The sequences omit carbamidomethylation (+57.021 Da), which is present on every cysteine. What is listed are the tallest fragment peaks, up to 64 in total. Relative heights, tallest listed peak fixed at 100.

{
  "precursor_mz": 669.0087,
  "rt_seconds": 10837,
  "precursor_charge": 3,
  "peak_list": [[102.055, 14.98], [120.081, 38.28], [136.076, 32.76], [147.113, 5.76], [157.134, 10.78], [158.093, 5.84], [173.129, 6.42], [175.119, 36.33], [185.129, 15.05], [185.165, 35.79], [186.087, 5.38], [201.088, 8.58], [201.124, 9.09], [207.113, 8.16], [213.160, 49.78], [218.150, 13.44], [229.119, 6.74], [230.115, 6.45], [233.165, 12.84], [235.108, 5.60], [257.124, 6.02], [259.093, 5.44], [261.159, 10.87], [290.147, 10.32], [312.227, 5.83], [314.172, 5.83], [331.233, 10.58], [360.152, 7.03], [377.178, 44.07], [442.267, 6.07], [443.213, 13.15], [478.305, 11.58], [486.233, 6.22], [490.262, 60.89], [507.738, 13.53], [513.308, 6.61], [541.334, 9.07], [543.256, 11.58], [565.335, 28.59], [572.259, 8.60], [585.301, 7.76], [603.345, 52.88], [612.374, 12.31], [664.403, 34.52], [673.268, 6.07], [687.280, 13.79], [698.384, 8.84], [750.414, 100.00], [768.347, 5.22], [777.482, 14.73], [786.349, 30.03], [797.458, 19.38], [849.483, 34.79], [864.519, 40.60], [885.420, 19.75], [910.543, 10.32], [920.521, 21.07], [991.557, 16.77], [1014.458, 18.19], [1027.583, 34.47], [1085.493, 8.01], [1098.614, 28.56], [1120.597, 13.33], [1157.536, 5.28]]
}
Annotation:
- y_1, 175.119
- y_2, 290.147
- y_3, 377.178
- y_4, 490.262
- y_5, 603.345
- y_6, 750.414
- y_7, 849.483
- y_8, 920.521
- y_9, 991.557
- y_10, 1120.597
- b_2, 185.129
- b_3, 314.172
- b_4, 443.213
- b_5, 572.259
- b_6, 687.280
- b_7, 786.349
- b_8, 885.420
- b_9, 1014.458
- b_10, 1085.493
- y_1-NH3, 158.093
- y_3-NH3, 360.152
- b_7-H2O, 768.347
- a_2, 157.134
- int(LS-CO), 173.129
- int(AE), 201.088
- int(LS), 201.124
- int(VE), 229.119
- int(FL-CO), 233.165
- int(EE), 259.093
- int(FL), 261.159
- immonium E, 102.055
- immonium F, 120.081
Hits:
* LAEEEDVVEAAVFLLSDR (0.99)
Modified residues: none | Chemical formula: C88H141N21O32 | Theoretical neutral mass: 2004.0052 Da | Precursor mass error: -0.4 ppm | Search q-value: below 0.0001 | Neutral mass: 2004.004 Da | Residues whose order the peaks leave open: L1-A2

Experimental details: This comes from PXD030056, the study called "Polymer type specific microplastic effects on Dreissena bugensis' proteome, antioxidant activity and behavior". The sample originates from Dreissena rostriformis bugensis. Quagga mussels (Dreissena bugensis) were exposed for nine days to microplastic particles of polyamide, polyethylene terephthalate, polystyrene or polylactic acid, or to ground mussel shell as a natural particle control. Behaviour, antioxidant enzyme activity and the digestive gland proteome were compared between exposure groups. Sample conditions: material: digestive gland. The peptides come from proteins digested with trypsin. For these measurements the instrument was Q Exactive HF-X.